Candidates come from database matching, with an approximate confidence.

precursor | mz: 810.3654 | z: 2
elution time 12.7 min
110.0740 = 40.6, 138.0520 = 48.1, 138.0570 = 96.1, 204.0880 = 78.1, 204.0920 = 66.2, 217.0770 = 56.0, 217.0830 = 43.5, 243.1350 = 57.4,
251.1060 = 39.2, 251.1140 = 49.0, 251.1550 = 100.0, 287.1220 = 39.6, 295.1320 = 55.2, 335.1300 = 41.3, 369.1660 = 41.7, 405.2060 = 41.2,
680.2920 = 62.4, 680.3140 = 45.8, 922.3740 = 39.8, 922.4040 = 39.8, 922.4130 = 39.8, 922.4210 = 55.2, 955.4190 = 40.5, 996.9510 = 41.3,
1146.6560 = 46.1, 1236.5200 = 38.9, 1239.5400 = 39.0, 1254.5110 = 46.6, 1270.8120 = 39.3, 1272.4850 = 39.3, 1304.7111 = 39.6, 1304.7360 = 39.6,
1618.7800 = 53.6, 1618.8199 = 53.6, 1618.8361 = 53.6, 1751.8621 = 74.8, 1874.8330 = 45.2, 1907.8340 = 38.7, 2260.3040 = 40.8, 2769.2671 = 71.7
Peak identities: 251.1550 is b2 +LH, 680.2920 is b6, 955.4190 is b8 +FQ, 217.0830 is y2-H2O, 922.4130 is y8-H2O, 110.0740 is immonium H
Best hit: LHENADFQDTTLES 0.60 or something unlisted 0.40

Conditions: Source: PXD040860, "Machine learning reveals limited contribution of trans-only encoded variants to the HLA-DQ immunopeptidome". The sample originates from Homo sapiens. Sample details: run type: fraction series; strain: IHW09004; material: HLA-homozygous B lymphoblastoid cells; medium: RPMI with 15% fetal bovine serum and sodium pyruvate; extract: HLA-DQ-bound peptides (SPVL3 antibody affinity eluate); fraction: RP-HPLC fraction 19. A protease was not used on the sample before the peptides were measured. Instrument used: TripleTOF 5600.